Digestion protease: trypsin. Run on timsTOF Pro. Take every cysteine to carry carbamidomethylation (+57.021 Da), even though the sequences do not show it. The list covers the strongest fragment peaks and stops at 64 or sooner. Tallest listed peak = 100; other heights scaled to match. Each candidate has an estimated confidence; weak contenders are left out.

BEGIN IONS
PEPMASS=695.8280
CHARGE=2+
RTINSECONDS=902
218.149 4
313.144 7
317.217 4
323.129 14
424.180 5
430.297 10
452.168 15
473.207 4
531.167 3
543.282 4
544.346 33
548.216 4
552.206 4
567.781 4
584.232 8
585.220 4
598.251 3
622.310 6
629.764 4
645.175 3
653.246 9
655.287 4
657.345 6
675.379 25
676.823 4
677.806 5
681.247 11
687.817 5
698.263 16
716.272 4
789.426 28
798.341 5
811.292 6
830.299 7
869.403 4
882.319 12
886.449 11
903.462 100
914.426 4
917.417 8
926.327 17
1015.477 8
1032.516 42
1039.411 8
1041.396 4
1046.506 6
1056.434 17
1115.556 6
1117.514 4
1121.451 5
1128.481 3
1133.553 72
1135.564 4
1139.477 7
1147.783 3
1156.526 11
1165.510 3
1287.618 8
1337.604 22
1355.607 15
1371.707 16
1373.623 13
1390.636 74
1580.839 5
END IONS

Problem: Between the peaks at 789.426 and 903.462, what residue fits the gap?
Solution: Subtraction gives 114.036, which matches the residue mass of asparagine (N) (114.043).

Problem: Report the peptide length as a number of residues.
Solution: Length: 12 residues.

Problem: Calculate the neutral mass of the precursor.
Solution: Take the m/z, subtract 1.00728, multiply what remains by 2, and you get 1389.641 Da.

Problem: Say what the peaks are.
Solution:
y2 218.149
y3 317.217
y4 430.297
y5 544.346
y6 675.379
y7 789.426
y8 903.462
y9 1032.516
y10 1133.553
b6 716.272
y8-NH3 886.449
y9-NH3 1015.477
y10-H2O 1115.556
y11-H2O++ 622.310
b5-H2O 584.232
b5-NH3 585.220
b6-H2O 698.263
b7-NH3 830.299
b9-H2O 1056.434

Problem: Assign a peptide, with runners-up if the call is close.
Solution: EQTENNMNLVAK [firm]

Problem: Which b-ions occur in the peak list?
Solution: b6.

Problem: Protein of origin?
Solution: Enoyl reductase (ER) domain-containing protein (PDIGIT_LOCUS14562, A0A9W4USP6), residues 250 to 261.